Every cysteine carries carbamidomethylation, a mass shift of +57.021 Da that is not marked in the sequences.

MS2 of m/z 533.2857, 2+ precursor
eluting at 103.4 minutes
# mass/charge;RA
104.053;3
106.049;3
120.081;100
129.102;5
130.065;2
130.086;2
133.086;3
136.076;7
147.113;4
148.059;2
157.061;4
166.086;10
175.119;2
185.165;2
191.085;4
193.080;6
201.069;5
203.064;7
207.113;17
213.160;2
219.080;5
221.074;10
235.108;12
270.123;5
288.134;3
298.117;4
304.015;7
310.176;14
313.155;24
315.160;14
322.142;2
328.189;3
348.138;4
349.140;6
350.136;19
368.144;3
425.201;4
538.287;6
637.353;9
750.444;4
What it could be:
1) EWIVLDYK 0.99
PTMs: none
Elemental formula: C52H76N10O14
Intensity explained: 17%
Labelled peaks: [(310.176, "y2"), (637.353, "y5"), (136.076, "immonium Y"), (538.287, "y4"), (129.102, "y1-H2O"), (425.201, "y3"), (298.117, "b2-H2O"), (147.113, "y1"), (750.444, "y6"), (288.134, "a2"), (130.086, "y1-NH3")]

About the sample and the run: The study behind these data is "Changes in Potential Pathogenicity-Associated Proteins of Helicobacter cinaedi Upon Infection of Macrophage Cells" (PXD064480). Sample: Helicobacter cinaedi CCUG 18818 = ATCC BAA-847. Sample details: strain: ATCC BAA-847. Proteins were subjected to digestion with trypsin. The mass spectrometer was Q Exactive HF.